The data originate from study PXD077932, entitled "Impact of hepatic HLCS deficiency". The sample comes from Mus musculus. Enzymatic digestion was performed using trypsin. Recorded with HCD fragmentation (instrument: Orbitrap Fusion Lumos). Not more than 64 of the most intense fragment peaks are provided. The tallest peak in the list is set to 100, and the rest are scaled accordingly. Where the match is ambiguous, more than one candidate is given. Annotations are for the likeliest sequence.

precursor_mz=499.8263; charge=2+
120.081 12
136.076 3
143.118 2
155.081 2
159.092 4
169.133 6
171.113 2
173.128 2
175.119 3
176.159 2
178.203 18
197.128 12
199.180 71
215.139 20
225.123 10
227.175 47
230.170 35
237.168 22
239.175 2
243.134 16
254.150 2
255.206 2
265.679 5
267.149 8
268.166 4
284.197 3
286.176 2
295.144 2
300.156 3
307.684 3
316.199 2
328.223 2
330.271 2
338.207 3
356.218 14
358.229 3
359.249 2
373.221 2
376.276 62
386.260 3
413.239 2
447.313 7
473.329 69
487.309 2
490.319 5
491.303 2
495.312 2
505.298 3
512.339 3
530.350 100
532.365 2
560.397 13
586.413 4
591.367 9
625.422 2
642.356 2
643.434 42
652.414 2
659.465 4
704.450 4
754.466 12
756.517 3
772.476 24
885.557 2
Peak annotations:
376.276: y1
473.329: y2
586.413: y3
643.434: y4
772.476: y5
885.557: y6
227.175: b2
356.218: b3
413.239: b4
359.249: y1-NH3
625.422: y4-H2O
754.466: y5-H2O
338.207: b3-H2O
199.180: a2
328.223: a3
143.118: internal-GL-CO
171.113: internal-GL
215.139: internal-IE-CO
225.123: internal-IE-H2O
243.134: internal-IE
268.166: internal-GLP
300.156: internal-IEG
230.170: intact tag
Call: LIEGLPK[TMT6plex]
Est. probability: 0.99
Mods: a TMT 6/10/11-plex tag on K7 | Chemical formula: C44[13C]4H84N9[15N]O12 | Precursor error: +0.6 ppm | Backbone bonds with an ion: 6 of 6 | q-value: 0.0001 | Species: Mus musculus